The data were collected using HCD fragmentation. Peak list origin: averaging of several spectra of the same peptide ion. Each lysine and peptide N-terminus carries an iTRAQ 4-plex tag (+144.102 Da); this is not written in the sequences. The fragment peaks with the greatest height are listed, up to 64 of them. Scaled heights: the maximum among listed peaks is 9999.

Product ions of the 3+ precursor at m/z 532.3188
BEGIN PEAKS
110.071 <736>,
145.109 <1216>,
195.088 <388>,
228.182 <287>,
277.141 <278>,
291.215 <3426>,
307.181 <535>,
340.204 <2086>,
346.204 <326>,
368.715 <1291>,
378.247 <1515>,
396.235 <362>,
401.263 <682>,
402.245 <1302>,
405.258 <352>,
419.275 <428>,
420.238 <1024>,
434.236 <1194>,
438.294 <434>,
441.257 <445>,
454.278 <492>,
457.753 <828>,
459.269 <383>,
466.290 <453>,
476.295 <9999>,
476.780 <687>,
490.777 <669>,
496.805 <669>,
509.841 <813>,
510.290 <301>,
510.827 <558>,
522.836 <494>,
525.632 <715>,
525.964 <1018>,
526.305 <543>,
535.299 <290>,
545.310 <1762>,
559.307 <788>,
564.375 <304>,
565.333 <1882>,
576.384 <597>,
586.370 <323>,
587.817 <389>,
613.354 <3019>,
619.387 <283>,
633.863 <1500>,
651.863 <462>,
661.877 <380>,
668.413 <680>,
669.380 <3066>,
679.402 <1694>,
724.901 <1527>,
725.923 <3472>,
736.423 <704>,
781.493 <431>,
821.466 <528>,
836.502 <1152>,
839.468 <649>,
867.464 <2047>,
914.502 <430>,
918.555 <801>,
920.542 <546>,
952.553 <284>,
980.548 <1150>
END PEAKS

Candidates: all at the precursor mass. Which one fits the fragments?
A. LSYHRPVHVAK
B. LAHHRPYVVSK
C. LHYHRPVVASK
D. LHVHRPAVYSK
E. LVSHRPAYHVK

B
b and y ions with a match: 2 for A, 10 for B, 3 for C, 3 for D and 2 for E.

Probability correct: 99%
Fragment annotation: y1 291.215, y10(2+) 669.380, y8(2+) 565.333, y2 378.247, y9(2+) 633.863, cleaved tag 145.109, y6 836.502, b6-NH3(2+) 420.238, imm. H 110.071, y7(2+) 496.805, b6-NH3 839.468, y4 576.384, b3 466.290, a3 438.294, b7(2+) 510.290